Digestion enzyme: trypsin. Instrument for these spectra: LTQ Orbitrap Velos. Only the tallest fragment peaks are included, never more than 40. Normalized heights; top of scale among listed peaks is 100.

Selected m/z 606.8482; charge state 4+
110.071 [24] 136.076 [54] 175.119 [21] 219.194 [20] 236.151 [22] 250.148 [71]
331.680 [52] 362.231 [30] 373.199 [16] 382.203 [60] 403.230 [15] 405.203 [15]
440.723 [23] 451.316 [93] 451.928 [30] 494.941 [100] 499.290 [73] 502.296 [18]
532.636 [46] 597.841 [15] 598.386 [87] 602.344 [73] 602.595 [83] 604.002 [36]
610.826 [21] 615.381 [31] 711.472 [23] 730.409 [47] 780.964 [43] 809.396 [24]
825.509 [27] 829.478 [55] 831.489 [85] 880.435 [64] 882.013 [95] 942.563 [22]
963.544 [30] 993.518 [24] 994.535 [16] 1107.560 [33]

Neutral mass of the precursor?
That works out to 2423.364 Da: (m/z − 1.00728) × 4.

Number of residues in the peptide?
The peptide is 16 residues long.

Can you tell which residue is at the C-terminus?
The residue is arginine (R).

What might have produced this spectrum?
- (+304.21)-GHYTTGK(+304.21)EIVDLVLDR (secure)

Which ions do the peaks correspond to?
175.119: y1 | 403.230: y3 | 502.296: y4 | 615.381: y5 | 730.409: y6 | 829.478: y7 | 942.563: y8 | 780.964: y11²⁺ | 831.489: y12²⁺ | 882.013: y13²⁺ | 963.544: y14²⁺ | 362.231: b1 | 499.290: b2 | 250.148: b2²⁺ | 331.680: b3²⁺ | 382.203: b4²⁺ | 451.928: b7³⁺ | 494.941: b8³⁺ | 532.636: b9³⁺ | 604.002: b11³⁺ | 373.199: b4-H2O²⁺ | 602.344: p-H2O⁴⁺ | 602.595: p-NH3⁴⁺ | 110.071: imm H | 136.076: imm Y

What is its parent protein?
Tubulin alpha chain (Q5G916), residues 106 to 121.

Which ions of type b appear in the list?
b1, b2, b3, b4, b7, b8, b9 and b11.

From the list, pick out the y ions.
y1, y3, y4, y5, y6, y7, y8, y11, y12, y13 and y14.

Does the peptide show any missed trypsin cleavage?
The number of missed sites is 1: after K7.